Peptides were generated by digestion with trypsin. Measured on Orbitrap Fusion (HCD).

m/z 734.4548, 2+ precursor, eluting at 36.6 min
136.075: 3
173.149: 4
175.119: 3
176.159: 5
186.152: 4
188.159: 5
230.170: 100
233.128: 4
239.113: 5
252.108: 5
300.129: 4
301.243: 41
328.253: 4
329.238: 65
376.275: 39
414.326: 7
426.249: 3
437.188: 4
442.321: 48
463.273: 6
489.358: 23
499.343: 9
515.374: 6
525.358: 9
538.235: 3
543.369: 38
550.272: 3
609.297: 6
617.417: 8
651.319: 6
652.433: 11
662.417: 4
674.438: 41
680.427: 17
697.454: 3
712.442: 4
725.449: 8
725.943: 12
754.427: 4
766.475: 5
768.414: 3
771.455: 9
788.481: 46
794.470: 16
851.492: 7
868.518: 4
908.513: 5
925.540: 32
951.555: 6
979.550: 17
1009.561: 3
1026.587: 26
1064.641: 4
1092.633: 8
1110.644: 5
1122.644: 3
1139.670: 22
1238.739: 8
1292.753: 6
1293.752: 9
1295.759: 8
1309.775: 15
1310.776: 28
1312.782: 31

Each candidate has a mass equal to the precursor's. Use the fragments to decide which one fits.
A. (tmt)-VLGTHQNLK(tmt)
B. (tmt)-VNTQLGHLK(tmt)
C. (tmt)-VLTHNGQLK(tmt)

C - (tmt)-VLTHNGQLK(tmt). Matched b and y ions: 10 for A, 6 for B and 18 for C.

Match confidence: confident
Fragment ions:
mz,ion
230.17,cleaved tag
329.24,b1
442.32,b2
788.48,y5
674.44,y4
301.24,a1
376.28,y1
543.37,b3
925.54,y6
1026.59,y7
489.36,y2
1139.67,y8
680.43,b4
979.55,b7
794.47,b5
725.94,p-NH3 2+
652.43,a4
525.36,b3-H2O
771.46,y5-NH3
1092.63,b8
617.42,y3
725.45,p-H2O 2+
414.33,a2
851.49,b6
463.27,y6 2+
515.37,a3
951.56,a7
239.11,TH internal
252.11,HN internal
766.48,a5
908.51,y6-NH3
662.42,b4-H2O
437.19,HNGQ internal
1064.64,a8
300.13,NGQ internal
426.25,b6 2+
1122.64,y8-NH3
1009.56,y7-NH3